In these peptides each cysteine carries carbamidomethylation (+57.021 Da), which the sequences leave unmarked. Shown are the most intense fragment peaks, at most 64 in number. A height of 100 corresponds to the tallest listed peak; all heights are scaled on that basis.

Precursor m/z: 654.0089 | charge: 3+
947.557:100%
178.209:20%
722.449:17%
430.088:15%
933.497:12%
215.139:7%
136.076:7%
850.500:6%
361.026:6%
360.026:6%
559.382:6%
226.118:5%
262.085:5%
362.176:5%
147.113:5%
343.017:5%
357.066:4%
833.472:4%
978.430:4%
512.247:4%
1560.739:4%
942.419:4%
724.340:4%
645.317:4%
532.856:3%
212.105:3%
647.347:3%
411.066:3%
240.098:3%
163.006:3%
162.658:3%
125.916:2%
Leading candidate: TPGANAQTSNAPQYVTLVK, 90%
Modifications: none | Chemical formula: C85H138N24O29 | Error: -0.7 ppm | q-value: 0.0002 | Protein: Host cell factor 1 (LOC113499867, A0A7E5W6G8) | Residues: 733-751 | Protein's organism: Trichoplusia ni | Precursor neutral mass: 1959.005 Da | Residues whose order the peaks leave open: T1-A6, Q7-N10, V15-V18
Peak labels: 136.076: imm. Y; 147.113: y1; 215.139: internal TL; 226.118: internal PQ; 512.247: b6; 559.382: y5; 722.449: y6; 833.472: y7-NH3; 850.500: y7; 942.419: b10; 947.557: y8

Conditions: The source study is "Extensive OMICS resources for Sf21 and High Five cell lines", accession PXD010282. Species in the dataset: Spodoptera frugiperda and Trichoplusia ni. Experimental condition: strain: High Five; material: cells; extract: tryptic peptides, high pH reversed-phase prefractionated; method: MaxQuant Andromeda peak list, HCD FTMS. Proteolysis: trypsin. Charge deconvolution was applied to those fragments whose charge was readable.